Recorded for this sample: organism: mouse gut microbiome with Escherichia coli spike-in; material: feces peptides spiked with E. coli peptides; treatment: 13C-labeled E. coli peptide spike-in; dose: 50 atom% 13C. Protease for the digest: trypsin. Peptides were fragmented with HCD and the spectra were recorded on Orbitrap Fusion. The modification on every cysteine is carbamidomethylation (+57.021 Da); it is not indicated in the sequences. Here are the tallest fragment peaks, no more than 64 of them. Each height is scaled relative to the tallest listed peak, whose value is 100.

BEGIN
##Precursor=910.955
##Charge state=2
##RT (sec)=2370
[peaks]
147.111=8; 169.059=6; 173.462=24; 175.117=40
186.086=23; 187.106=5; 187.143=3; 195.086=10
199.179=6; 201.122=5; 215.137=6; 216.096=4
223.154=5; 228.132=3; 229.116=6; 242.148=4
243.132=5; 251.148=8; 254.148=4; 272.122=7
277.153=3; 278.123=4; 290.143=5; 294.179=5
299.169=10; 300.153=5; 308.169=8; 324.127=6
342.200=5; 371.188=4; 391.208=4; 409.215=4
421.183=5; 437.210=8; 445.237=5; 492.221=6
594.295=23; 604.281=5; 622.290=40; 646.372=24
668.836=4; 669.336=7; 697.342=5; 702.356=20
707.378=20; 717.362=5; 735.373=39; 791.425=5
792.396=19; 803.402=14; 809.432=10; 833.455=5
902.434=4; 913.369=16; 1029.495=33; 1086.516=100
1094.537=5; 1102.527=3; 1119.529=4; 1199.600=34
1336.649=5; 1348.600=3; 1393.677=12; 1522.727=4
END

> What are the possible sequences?
GQLEGHLGPETPLAMDR (99%)

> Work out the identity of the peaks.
[(169.059, "b2-NH3"), (175.117, "y1"), (186.086, "b2"), (195.086, "GH internal"), (215.137, "LE-CO internal"), (223.154, "HL-CO internal"), (242.148, "QL internal"), (243.132, "LE internal"), (251.148, "HL internal"), (290.143, "y2"), (299.169, "b3"), (300.153, "LEG internal"), (308.169, "GHL internal"), (324.127, "EGH internal"), (371.188, "QLE internal"), (421.183, "y3"), (437.210, "LEGH internal"), (492.221, "y4"), (594.295, "a6"), (604.281, "b6-H2O"), (622.290, "b6"), (668.836, "y12^2+"), (669.336, "y12^2+ M+1"), (697.342, "y13^2+"), (702.356, "y6"), (707.378, "a7"), (717.362, "b7-H2O"), (735.373, "b7"), (792.396, "b8"), (803.402, "y7"), (902.434, "prec-NH3^2+"), (1029.495, "y9"), (1086.516, "y10"), (1119.529, "b11"), (1199.600, "y11"), (1336.649, "y12"), (1393.677, "y13"), (1522.727, "y14")]

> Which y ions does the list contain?
y1, y2, y3, y4, y6, y7, y9, y10, y11, y12, y13 and y14.

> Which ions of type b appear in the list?
b2, b3, b6, b7, b8 and b11.

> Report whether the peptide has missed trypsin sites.
Count: 0.

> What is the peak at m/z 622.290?
Ion b6 is the peak at m/z 622.290: the first 6 residues (GQLEGH), charge 1+.